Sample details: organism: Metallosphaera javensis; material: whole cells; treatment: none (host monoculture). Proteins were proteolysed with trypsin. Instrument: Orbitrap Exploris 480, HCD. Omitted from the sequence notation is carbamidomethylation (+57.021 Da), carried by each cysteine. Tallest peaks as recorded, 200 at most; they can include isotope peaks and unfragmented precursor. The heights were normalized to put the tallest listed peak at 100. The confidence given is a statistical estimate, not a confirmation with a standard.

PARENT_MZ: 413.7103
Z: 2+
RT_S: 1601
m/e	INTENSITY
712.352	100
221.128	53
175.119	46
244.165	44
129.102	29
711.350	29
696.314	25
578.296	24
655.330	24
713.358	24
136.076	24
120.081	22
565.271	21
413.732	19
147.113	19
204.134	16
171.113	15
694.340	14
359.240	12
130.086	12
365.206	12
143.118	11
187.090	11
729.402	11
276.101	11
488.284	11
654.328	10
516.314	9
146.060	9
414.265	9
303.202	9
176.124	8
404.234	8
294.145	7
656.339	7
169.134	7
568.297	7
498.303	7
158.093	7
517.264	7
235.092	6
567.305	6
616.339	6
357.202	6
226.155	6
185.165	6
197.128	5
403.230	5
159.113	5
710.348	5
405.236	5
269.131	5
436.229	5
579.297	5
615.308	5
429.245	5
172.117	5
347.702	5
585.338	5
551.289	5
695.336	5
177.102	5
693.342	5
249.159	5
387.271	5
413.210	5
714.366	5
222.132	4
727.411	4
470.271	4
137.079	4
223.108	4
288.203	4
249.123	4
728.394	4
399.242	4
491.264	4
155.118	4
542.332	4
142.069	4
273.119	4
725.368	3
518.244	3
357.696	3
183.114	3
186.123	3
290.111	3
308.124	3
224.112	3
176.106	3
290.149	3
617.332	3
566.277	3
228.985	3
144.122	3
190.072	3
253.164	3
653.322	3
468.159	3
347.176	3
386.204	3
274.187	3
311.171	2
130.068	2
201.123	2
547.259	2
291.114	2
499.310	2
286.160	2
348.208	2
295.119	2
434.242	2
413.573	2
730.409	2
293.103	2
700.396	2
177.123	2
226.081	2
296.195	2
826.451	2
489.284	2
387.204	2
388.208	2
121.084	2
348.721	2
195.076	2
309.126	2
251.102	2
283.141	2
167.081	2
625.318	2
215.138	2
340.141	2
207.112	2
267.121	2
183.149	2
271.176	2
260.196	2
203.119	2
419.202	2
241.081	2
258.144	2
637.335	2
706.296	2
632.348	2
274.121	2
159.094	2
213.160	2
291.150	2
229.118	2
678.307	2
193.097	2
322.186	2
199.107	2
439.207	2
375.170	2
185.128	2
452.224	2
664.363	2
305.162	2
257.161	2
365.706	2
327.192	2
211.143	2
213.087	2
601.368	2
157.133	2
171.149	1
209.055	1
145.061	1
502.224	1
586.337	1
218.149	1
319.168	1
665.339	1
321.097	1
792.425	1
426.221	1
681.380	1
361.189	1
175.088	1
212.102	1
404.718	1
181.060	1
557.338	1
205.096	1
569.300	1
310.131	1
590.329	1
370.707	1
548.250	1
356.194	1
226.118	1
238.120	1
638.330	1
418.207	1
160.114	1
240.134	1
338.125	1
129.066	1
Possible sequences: {"TFSGMVGK": "99%"}
Mods: none
Molecular formula: C36H59N9O11S
Mass error: +0.7 ppm
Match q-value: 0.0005
Precursor neutral mass: 825.406 Da
Residues the ladder does not order: none
Peak labels: 120.081 -> F immonium, 121.084 -> F immonium isotope, 129.102 -> y1-H2O, 130.086 -> y1-NH3, 147.113 -> y1, 186.123 -> y2-H2O, 204.134 -> y2, 221.128 -> a2, 222.132 -> a2 isotope, 249.123 -> b2, 303.202 -> y3, 375.170 -> b4-H2O, 434.242 -> y4, 491.264 -> y5, 578.296 -> y6, 579.297 -> y6 isotope, 725.368 -> y7